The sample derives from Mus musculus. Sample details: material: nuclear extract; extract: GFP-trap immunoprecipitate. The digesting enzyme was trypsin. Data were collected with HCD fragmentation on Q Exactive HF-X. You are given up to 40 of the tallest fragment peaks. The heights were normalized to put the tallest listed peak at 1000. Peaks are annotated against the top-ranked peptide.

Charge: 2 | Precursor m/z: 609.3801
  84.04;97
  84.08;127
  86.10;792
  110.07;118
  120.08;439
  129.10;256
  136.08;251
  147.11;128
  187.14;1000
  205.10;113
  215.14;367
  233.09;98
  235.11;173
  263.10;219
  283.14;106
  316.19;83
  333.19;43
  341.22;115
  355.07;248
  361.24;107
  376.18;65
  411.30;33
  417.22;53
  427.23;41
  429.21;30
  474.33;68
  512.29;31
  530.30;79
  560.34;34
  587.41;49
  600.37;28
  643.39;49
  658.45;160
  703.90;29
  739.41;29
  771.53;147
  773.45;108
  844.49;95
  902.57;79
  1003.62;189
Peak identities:
84.08	Imm-K-NH3
86.10	Imm-L/I
129.10	y1-H2O+
147.11	y1+
187.14	a2+
205.10	int TM-CO
215.14	b2+
233.09	int TM
316.19	b3+
361.24	y3+
411.30	int IALI
417.22	int TMIA
429.21	b4-H2O+
474.33	y4+
587.41	y5+
600.37	p-H2O++
658.45	y6+
771.53	y7+
902.57	y8+
1003.62	y9+
Likeliest peptide: TLTMIALILTK
Probability: 0.99
Calculated monoisotopic mass: 1216.7465 Da
From protein: Transcription termination factor 2 (Ttf2, Q5NC05)
Protein positions: 579-589
Organism: Mus musculus
Observed mass: 1216.746 Da
Residues the ladder does not order: T1-L2, L9-T10
Likely co-fragmented peptide: DFLAGGVAAAISK/2 at m/z 610.34, with b2+ 263.10, b3+ 376.18, y6+ 560.34, y9+ 773.45, y10+ 844.49